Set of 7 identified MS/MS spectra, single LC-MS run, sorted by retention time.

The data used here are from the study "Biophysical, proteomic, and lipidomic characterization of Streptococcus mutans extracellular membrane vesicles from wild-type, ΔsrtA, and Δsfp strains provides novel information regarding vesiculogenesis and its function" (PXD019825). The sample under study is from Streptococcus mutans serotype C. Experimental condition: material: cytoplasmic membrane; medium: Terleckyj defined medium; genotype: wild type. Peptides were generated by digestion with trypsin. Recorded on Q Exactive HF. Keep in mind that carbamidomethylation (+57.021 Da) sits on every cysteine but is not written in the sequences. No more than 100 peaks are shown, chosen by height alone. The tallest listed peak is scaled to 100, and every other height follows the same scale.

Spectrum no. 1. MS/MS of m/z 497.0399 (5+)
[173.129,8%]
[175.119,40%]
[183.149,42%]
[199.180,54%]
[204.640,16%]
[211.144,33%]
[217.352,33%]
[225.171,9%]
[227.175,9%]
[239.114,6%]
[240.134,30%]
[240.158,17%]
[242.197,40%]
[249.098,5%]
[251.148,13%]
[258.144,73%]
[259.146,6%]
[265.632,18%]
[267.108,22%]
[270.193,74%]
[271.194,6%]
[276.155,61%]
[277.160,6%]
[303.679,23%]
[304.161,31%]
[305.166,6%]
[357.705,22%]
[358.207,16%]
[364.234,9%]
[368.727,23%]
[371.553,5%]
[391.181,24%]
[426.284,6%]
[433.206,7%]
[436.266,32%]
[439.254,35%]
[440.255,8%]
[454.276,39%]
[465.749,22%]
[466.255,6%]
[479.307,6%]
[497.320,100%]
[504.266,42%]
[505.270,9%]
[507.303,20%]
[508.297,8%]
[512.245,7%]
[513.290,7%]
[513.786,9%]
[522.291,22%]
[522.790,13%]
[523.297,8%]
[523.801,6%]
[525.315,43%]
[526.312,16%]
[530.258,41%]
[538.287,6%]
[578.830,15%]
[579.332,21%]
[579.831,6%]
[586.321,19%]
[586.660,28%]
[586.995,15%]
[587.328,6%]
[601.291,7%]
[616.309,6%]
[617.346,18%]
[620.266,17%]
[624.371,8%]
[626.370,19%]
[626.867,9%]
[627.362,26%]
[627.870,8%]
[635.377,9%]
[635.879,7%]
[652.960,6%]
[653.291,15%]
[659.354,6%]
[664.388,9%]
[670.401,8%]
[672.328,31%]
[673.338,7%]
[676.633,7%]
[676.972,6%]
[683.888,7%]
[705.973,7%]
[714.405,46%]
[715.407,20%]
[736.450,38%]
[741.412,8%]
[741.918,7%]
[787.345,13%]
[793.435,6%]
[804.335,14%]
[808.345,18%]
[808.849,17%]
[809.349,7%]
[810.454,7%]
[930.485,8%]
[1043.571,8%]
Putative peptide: RLPSAVNQPKDYSSIDAAPEER with a calcium ion in place of two protons (+37.947 Da) (unlocalised)
Certainty: 90%
Source protein: Elongation factor Tu (tuf, P72483); Neutral mass: 2480.163 Da
Explained peaks: a5 = 497.320; b2 = 270.193; internal SAV = 258.144; b5 = 525.315; y4 = 530.258; a2 = 242.197; y1 = 175.119; b4 = 454.276; b4-18 = 436.266; y2 = 304.161; y6 = 672.328; internal AAP = 240.134; b5-18 = 507.303; y4(2+) = 265.632; y14(2+) = 808.345; y14(2+) 13C = 808.849; y7 = 787.345; b6 = 624.371; y4-18 = 512.245; y5 = 601.291; y18(3+) = 676.633; y3 = 433.206; y14(2+) 13C2 = 809.349; internal SAV 13C = 259.146; y18(3+) 13C = 676.972; y17(3+) = 652.960; a4 = 426.284; y2 13C = 305.166; b2 13C = 271.194

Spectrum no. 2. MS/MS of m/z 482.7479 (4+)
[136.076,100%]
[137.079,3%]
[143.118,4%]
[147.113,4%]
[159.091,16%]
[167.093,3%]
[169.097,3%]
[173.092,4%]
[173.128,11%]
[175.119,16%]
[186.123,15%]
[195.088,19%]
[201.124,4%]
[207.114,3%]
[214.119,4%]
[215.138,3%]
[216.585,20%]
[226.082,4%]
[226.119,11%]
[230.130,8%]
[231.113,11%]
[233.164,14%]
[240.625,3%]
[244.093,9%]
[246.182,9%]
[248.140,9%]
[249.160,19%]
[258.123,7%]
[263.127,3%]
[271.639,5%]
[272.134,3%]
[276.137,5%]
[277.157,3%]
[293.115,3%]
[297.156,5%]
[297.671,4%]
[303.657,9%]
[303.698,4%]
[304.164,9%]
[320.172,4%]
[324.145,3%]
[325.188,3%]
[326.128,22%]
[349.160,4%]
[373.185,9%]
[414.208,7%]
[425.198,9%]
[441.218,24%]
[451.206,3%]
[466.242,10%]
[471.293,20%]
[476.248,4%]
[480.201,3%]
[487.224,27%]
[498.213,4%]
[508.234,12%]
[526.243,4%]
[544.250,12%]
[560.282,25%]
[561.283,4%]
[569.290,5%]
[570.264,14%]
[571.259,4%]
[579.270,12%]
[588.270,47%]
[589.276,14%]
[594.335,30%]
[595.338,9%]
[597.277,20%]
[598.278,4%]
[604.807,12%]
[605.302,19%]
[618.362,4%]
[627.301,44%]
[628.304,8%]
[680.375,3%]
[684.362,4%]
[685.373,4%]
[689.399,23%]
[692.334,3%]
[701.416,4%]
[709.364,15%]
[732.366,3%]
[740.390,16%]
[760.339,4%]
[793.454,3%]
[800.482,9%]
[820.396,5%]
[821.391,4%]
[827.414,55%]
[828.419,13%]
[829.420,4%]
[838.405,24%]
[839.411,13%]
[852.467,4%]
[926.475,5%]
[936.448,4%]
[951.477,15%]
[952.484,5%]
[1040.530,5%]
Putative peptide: RDTNTLQFIEDYRQK with an M+1 precursor
Certainty: 99%
Formula: C83H131N25O28; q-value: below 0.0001; Source protein: Glutamate--tRNA ligase (gltX, Q8DVX9); Neutral mass: 1926.962 Da (M+1 peak)
Explained peaks: imm(Y) = 136.076; b5 = 588.270; y4 = 594.335; b4 = 487.224; a5 = 560.282; y6 = 838.405; y9-17(2+) = 605.302; y5 = 709.364; y7 = 951.477; b5-18 = 570.264; b5 13C = 589.276; y6 13C = 839.411; y9-18(2+) = 604.807; y4 13C = 595.338; b3 = 373.185; y6-18 = 820.396; y7 13C = 952.484; y1 = 147.113; a5 13C = 561.283; y7(2+) = 476.248; y4(2+) = 297.671; imm(Y) 13C = 137.079; b2 = 272.134; y5-17 = 692.334

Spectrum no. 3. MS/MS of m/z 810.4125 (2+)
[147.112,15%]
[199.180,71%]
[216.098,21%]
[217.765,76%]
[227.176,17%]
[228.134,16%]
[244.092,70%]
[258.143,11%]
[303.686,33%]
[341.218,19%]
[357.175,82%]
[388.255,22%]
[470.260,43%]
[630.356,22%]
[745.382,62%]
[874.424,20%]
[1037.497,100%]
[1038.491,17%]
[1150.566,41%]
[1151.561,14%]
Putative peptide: IINEIYEN(deam)GNALQK
Certainty: 98%
Formula: C71H114N18O25; Error: -6.0 ppm; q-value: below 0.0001; Source protein: Ribonucleoside-diphosphate reductase subunit beta (nrdF, A0AAX1K4Q9); Neutral mass: 1618.810 Da
Explained peaks: y9 = 1037.497; internal INE = 357.175; a2 = 199.180; internal NE = 244.092; y7 = 745.382; b4 = 470.260; y10 = 1150.566; y6 = 630.356; y3 = 388.255; internal NE-28 = 216.098; y8 = 874.424; b3 = 341.218; b2 = 227.176; internal IN = 228.134; y1 = 147.112; y10 13C = 1151.561; y2-17 = 258.143

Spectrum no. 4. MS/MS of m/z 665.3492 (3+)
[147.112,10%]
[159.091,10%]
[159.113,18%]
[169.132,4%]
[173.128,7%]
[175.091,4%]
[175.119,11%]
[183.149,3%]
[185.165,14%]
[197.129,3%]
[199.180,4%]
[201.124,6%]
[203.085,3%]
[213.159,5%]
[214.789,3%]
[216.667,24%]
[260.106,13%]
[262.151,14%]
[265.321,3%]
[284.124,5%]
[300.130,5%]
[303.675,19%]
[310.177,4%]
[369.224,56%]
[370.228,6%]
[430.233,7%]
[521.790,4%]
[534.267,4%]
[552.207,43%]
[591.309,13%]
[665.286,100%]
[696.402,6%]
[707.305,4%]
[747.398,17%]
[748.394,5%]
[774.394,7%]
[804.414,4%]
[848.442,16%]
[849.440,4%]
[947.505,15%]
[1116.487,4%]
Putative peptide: AANTKGFNLEVTGVTLDSR with an M+1 precursor
Certainty: 85%
Other candidates: none of these, probability 15%
Formula: C85H141N25O30; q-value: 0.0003; Neutral mass: 1993.026 Da (M+1 peak)
Explained peaks: y7 = 747.398; y8 = 848.442; y9 = 947.505; y2 = 262.151; y5 = 591.309; y1 = 175.119; b8 = 804.414; y8 13C = 849.440

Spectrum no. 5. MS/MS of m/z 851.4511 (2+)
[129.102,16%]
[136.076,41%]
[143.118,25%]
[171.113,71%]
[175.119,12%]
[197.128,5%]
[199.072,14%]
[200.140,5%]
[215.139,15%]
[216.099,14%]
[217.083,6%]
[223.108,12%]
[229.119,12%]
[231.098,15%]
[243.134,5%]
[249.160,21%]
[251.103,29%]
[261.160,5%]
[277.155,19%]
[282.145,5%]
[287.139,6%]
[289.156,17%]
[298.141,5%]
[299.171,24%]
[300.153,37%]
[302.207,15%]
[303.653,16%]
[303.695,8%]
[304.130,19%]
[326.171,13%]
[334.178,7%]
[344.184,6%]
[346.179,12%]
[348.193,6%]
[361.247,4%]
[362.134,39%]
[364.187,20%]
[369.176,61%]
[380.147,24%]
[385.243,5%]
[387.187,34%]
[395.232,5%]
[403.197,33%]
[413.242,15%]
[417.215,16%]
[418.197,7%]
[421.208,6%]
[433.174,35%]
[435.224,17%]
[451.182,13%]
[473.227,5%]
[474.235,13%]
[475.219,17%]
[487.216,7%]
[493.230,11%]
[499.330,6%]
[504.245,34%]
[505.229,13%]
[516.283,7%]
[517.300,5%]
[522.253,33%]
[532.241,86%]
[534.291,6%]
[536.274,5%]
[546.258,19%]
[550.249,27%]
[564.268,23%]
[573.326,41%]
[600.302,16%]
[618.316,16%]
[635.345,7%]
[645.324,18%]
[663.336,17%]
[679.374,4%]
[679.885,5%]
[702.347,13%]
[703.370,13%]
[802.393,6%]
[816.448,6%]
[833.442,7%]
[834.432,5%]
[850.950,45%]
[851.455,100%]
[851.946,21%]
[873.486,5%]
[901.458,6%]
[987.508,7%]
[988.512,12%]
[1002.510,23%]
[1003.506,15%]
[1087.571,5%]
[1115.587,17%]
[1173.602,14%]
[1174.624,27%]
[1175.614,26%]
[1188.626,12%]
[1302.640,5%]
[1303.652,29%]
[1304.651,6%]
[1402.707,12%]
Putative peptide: EITELITVNDPDTLK with an M+1 precursor
Certainty: 90%
Formula: C74H125N17O28; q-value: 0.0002; Source protein: CitMHS family transporter (IGS65_003165, A0AAX1K4B4); Neutral mass: 1700.888 Da (M+1 peak)
Explained peaks: parent(2+) 13C = 851.455; parent(2+) = 850.950; y5 = 573.326; y9 = 1002.510; y10 = 1115.587; y1-18 = 129.102; a2 = 215.139; y9 13C = 1003.506; b3-18 = 326.171; b3 = 344.184; y7 = 802.393; y8 = 901.458; b4 = 473.227; b2 = 243.134; y3 = 361.247; y12(2+) = 679.374

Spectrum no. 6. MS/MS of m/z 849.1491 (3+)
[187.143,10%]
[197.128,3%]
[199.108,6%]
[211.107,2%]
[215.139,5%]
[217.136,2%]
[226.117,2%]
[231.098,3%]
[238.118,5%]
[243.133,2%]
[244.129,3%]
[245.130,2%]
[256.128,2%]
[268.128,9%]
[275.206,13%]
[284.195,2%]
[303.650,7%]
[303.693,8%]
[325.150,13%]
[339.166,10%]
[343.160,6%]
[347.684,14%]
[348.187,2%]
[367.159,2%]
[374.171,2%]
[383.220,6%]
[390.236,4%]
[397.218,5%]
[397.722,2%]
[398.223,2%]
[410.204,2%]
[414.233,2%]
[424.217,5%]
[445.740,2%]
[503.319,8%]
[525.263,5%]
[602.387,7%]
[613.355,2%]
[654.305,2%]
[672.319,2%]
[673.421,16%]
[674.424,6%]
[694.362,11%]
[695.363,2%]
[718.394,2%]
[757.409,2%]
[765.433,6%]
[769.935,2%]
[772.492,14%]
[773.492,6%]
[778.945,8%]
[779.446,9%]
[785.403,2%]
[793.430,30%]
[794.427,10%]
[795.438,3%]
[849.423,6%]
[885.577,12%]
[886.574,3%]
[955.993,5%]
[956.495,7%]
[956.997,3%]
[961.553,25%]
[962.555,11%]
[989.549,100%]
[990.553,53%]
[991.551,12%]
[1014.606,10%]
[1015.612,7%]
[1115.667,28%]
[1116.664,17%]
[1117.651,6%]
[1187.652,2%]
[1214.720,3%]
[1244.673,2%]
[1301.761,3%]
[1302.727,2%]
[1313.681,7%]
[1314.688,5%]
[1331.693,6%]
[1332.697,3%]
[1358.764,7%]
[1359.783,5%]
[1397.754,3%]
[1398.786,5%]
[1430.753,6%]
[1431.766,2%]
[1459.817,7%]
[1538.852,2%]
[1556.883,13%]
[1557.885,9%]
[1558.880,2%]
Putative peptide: LD(-h2o)GAAQRVPVPTGSVTELVAVLDKK
Certainty: 85%
Other candidates: none of these, probability 15%
Formula: C113H193N31O35; Error: -0.8 ppm; Source protein: Glyceraldehyde-3-phosphate dehydrogenase (gapC, Q8DVV3); Neutral mass: 2544.425 Da
Explained peaks: b10 = 989.549; b10 13C = 990.553; b8 = 793.430; y10 = 1115.667; a10 = 961.553; y10 13C = 1116.664; y6 = 673.421; y7 = 772.492; b7(2+) = 347.684; y15 = 1556.883; y2 = 275.206; b10 13C2 = 991.551; y8 = 885.577; b7 = 694.362; a10 13C = 962.555; b8 13C = 794.427; y9 = 1014.606; b4 = 339.166; y15 13C = 1557.885; b3 = 268.128; y15(2+) 13C = 779.446; y15(2+) = 778.945; y4 = 503.319; y5 = 602.387; b14-18 = 1313.681; y14 = 1459.817; y9 13C = 1015.612; y13 = 1358.764; y6 13C = 674.424; y7 13C = 773.492; internal PT = 199.108; b14 = 1331.693; internal PTGS = 343.160; b15 = 1430.753; a8 = 765.433; internal PTG-18 = 238.118; b14-18 13C = 1314.688; internal EL-28 = 215.139; b8(2+) = 397.218; y3 = 390.236; b14 13C = 1332.697; y8 13C = 886.574; y11 = 1214.720; internal DK = 244.129; internal VP = 197.128; internal TE = 231.098; y12 = 1301.761; b13 = 1244.673; b7(2+) 13C = 348.187; y15 13C2 = 1558.880; b2 = 211.107; b8(2+) 13C = 397.722; b15 13C = 1431.766; b12 = 1187.652; y15-18 = 1538.852; b5 = 410.204; b16-18(2+) = 757.409; b7 13C = 695.363; y15-18(2+) = 769.935; internal EL = 243.133; b9(2+) = 445.740; b8(2+) 13C2 = 398.223; internal PTG = 256.128; internal LVA = 284.195

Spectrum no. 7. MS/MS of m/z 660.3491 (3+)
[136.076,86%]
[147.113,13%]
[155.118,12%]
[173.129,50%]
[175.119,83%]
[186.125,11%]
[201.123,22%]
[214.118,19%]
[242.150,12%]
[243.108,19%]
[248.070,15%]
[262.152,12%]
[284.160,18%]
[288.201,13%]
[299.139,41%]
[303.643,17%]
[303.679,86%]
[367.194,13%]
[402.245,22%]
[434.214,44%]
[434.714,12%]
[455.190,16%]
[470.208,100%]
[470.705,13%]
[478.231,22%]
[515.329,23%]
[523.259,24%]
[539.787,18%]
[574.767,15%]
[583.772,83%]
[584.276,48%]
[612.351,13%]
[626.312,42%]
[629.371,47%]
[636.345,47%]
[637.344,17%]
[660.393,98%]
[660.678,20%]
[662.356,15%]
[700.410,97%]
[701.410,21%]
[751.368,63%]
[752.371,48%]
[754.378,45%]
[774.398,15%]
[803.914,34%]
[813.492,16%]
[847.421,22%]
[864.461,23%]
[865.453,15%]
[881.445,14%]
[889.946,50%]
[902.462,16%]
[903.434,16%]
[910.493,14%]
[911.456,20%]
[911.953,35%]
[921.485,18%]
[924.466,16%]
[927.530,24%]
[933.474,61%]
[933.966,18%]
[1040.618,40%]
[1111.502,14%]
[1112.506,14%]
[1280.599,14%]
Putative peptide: LSTAVSNLDINIANILNR, carrying a potassium ion in place of a proton (+37.956 Da) at an undetermined site
Certainty: 90%
Source protein: D-3-phosphoglycerate dehydrogenase (IGS65_000500, A0AAX1K2S6); Neutral mass: 1978.025 Da
Explained peaks: y6 = 700.410; y1 = 175.119; y17(2+) = 933.474; a2 = 173.129; y5 = 629.371; y13(2+) = 754.378; y9 = 1040.618; y14(2+) = 803.914; y8 = 927.530; y4 = 515.329; y3 = 402.245; b2 = 201.123; y6 13C = 701.410; b3-18 = 284.160; y7 = 813.492; y17-18(2+) = 924.466; y16-17(2+) = 881.445; y5-17 = 612.351